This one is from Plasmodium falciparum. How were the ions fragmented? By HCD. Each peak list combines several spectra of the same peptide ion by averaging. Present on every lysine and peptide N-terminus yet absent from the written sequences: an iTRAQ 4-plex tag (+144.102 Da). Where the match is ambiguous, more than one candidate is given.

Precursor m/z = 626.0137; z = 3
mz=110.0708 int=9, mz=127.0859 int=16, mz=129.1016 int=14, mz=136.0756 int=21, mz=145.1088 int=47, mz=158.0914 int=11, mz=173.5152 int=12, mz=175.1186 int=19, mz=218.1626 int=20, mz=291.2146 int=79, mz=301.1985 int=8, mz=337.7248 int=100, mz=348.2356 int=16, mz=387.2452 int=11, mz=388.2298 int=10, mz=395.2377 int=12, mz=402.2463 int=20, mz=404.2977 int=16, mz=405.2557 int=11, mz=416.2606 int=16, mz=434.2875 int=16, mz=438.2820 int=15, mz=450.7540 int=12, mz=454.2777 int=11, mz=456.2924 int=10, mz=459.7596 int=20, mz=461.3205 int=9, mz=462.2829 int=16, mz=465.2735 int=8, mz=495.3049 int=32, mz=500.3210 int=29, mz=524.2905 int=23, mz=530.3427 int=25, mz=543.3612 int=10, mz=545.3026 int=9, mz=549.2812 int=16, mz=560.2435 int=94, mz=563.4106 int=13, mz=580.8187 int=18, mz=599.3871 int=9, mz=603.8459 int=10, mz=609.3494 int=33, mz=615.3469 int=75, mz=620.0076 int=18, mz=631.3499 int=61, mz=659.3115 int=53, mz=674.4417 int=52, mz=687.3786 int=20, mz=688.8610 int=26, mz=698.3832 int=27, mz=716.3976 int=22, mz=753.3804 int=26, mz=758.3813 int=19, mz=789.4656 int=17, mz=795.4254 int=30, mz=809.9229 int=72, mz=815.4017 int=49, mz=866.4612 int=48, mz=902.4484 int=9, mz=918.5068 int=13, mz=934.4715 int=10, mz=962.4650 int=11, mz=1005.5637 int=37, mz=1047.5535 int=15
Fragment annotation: y1 at 175.12, y3 at 402.25, y4 at 674.44, y4^2 at 337.72, y5 at 789.47, y5^2 at 395.24, y6 at 918.51, y6^2 at 459.76, y7 at 1047.55, y8^2 at 580.82, y9^2 at 631.35, y10^2 at 688.86, y11^2 at 753.38, y12^2 at 809.92, b3 at 500.32, b4 at 615.35, b5 at 716.40, y1-17 at 158.09, y6-18^2 at 450.75, b5-18 at 698.38, parent-18^3 at 620.01, int(KN) at 387.25, int(DK) at 388.23, tag ion at 145.11
Leading candidate: ILEDTLEEDKNIR
Estimated confidence: 0.99
Explained intensity: 45%
Order not fixed by the main ion series: N11-I12